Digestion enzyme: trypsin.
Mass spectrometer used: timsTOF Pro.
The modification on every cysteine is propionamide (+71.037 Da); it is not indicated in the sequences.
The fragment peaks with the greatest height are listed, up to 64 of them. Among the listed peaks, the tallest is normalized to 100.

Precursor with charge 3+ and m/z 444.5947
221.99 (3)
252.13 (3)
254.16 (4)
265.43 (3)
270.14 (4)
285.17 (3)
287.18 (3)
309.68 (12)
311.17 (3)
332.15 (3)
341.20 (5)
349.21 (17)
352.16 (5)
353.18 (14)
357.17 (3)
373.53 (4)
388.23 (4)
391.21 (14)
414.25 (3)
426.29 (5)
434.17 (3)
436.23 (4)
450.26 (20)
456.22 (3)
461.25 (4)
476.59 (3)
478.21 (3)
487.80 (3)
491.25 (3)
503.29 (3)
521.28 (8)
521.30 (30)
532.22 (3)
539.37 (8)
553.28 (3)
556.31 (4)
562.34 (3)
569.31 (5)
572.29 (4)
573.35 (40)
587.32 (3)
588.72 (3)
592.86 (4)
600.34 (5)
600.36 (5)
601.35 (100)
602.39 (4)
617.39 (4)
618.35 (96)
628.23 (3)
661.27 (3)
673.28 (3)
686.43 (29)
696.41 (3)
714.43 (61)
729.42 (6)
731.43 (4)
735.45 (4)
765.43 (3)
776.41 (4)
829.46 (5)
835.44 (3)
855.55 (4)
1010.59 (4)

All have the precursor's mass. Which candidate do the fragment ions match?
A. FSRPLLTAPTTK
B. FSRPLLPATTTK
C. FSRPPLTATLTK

FSRPLLPATTTK, candidate B. Per candidate, the matched b and y ions number 8 for A, 10 for B and 2 for C.

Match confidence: firm, 99%
Marked peaks:
internal PAT 270.14
y6^2 309.68
y3 349.21
b3 391.21
y8-NH3^2 414.25
y4 450.26
y5-H2O 503.29
y5 521.30
a5 573.35
y11^2 592.86
y6-H2O 600.34
b5 601.35
y6 618.35
a6 686.43
b6-H2O 696.41
b6 714.43
y7 731.43